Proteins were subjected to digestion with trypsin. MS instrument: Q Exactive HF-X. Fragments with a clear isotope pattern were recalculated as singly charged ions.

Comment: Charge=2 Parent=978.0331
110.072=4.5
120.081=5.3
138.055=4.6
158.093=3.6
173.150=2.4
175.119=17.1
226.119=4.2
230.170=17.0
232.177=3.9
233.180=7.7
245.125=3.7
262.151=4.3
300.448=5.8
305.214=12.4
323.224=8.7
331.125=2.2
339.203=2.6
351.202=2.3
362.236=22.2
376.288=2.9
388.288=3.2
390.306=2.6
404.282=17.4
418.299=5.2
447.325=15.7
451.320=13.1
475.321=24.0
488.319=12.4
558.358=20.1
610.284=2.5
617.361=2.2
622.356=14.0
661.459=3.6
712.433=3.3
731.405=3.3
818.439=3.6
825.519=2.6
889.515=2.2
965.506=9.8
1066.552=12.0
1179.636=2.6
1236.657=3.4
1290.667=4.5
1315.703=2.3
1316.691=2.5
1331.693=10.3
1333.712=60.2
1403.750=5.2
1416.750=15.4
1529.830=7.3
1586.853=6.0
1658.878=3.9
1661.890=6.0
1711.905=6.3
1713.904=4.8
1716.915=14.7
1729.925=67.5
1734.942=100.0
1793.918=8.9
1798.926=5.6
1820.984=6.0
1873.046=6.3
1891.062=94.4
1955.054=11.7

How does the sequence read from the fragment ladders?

Given a precursor m/z of 978.0331 and a charge of 2+, the neutral mass equals 1954.052 Da.

y series, read from the C-terminus, starting from water plus a proton (19.018):
y1 175.119: +156.101 = R
y2 262.151: +87.032 = S
y4 488.319: +226.168 = perhaps L/I + L/I
y5 617.361: +129.042 = E
y6 731.405: +114.044 = N
y7 818.439: +87.034 = S
y8 965.506: +147.067 = F
y9 1066.552: +101.046 = T
y10 1179.636: +113.084 = L/I
y11 1236.657: +57.021 = G
y12 1333.712: +97.055 = P
From the last y ion to the intact peptide (MH+): 621.35 = a mass that would fit M + W, after taking off the terminal +304.21

b series, reading in from the N-terminus, initial value a proton (1.007):
b1 362.236: +361.229 = G with the terminal +304.21
b2 475.321: +113.085 = L/I
b3 622.356: +147.035 = M(+15.99)
b? 889.515: +267.159 = residues not identified by this step

Combined: (+304.21)-GLM(+15.99)PGLTFSNE[226.168]SR. These steps give only the mass of each gap. L stands for leucine or isoleucine, which have the same mass.

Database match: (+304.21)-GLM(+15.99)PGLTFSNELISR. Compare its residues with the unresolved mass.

Gap 226.168 -> LI (226.168)
Its calculated mass is 1954.052 Da, and the precursor gives 1954.052.

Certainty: 99%
Peaks accounted for:
y_1: 175.12
y_2: 262.15
y_4: 488.32
y_5: 617.36
y_6: 731.41
y_7: 818.44
y_8: 965.51
y_9: 1066.55
y_10: 1179.64
y_11: 1236.66
y_12: 1333.71
b_1: 362.24
b_2: 475.32
b_3: 622.36
b_6: 889.52
y_1-NH3: 158.09
y_2-NH3: 245.13
y_12-H2O: 1315.70
y_12-NH3: 1316.69
y_13-CH4SO: 1416.75
y_14-CH4SO: 1529.83
b_3-CH4SO: 558.36
b_5-CH4SO: 712.43
b_6-CH4SO: 825.52
b_11-CH4SO: 1403.75
a_2: 447.33
precursor: 1955.05
int. SNE: 331.13
imm. F: 120.08
whole tag: 305.21